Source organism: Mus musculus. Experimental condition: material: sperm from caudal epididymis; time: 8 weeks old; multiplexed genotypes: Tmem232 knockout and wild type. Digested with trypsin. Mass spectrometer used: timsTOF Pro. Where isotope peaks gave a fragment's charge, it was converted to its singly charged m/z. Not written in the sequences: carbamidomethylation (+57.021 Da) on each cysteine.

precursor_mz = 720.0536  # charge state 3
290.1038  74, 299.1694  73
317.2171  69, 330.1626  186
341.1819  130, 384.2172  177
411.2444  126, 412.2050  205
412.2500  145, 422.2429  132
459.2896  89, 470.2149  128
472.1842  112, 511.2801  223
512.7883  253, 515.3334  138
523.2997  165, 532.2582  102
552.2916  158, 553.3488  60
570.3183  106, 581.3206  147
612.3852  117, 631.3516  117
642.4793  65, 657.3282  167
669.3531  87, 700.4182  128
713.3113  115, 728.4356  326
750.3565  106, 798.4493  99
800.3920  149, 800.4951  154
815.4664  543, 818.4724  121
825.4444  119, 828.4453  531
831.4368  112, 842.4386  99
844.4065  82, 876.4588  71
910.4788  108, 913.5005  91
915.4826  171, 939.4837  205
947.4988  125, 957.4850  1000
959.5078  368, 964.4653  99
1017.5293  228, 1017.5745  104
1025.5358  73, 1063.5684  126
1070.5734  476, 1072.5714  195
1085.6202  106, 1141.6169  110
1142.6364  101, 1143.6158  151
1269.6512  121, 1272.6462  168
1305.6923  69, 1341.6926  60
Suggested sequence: KGAILSEEELAAMSPTAAAVAK (prob. 0.90)
Modifications: none
Elemental formula: C93H160N24O32S
Bonds covered: 8 of 21
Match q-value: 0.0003
Taxon: Mus musculus
Precursor neutral mass: 2157.139 Da
Ions assigned: 317.22 (y3); 341.18 (PTAA internal); 459.29 (y5); 728.44 (y8); 798.45 (y9-NH3); 815.47 (y9); 828.45 (b8); 939.48 (b9-H2O); 957.49 (b9); 1017.53 (y11); 1070.57 (b10); 1141.62 (b11)